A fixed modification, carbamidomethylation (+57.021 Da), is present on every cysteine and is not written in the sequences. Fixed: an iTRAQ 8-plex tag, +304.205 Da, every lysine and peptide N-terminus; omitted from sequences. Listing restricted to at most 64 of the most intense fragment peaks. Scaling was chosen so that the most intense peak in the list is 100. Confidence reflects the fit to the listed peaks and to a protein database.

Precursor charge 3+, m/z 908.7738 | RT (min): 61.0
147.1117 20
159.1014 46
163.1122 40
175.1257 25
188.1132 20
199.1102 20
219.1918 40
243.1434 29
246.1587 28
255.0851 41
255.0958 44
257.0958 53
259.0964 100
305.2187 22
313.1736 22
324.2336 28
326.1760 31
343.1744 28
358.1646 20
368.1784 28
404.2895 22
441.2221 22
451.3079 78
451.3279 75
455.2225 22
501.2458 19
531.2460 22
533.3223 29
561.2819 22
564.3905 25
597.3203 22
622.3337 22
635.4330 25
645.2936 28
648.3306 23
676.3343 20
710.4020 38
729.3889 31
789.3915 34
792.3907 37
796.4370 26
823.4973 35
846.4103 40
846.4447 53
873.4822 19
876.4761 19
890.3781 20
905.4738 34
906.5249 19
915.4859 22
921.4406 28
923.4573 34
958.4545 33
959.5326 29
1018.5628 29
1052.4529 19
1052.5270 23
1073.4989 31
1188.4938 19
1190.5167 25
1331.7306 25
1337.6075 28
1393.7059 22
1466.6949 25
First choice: DN(+0.98)GSIIIFDSAYAMYISGDNPR
Match probability: 25%
Interpreted peaks: y4 at 501.2458, y6 at 645.2936, b5 at 792.3907, b6 at 905.4738, y8 at 921.4406, y17-NH3^2 at 958.4545, b7 at 1018.5628

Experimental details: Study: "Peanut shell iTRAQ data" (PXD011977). Sample from Arachis hypogaea. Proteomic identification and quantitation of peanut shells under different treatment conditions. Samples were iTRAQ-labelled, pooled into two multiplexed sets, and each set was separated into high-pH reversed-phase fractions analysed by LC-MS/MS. Conditions of this sample: run type: fraction series; material: shell; extract: high-pH reversed-phase peptide fraction; itraq channels: mixed treatment conditions. The protease used was trypsin. The measurements were made on TripleTOF 5600.